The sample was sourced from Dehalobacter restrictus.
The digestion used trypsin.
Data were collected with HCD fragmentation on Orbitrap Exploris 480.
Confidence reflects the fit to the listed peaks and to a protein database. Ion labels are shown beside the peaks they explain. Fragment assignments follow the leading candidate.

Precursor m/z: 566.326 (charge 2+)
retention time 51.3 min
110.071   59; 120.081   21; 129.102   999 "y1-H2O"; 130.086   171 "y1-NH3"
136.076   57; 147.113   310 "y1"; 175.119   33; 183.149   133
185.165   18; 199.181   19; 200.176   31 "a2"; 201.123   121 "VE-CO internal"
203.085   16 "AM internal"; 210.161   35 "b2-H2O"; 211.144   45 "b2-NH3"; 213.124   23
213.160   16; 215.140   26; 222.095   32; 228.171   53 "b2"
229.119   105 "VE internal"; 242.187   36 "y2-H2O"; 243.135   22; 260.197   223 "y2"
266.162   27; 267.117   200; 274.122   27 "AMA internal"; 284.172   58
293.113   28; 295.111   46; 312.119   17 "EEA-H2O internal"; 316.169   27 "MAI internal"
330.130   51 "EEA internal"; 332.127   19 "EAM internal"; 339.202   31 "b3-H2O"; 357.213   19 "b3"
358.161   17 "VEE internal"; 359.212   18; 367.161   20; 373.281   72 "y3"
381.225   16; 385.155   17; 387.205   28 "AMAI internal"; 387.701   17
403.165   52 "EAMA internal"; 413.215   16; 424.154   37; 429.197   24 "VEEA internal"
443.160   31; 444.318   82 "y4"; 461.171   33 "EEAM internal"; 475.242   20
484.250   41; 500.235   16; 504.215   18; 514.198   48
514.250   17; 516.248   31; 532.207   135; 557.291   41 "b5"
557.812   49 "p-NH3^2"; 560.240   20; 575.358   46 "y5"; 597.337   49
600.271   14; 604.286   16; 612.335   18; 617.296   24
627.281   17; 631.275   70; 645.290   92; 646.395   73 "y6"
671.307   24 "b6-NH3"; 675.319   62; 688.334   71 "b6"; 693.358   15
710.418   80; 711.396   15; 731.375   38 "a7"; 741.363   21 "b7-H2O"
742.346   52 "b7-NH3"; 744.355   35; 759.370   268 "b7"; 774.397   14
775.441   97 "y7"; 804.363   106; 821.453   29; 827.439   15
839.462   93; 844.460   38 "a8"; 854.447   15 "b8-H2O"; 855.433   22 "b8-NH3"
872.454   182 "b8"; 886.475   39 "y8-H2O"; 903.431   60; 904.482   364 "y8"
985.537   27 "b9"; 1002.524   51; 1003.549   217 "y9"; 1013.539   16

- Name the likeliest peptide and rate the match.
  KVEEAMAILK - almost certain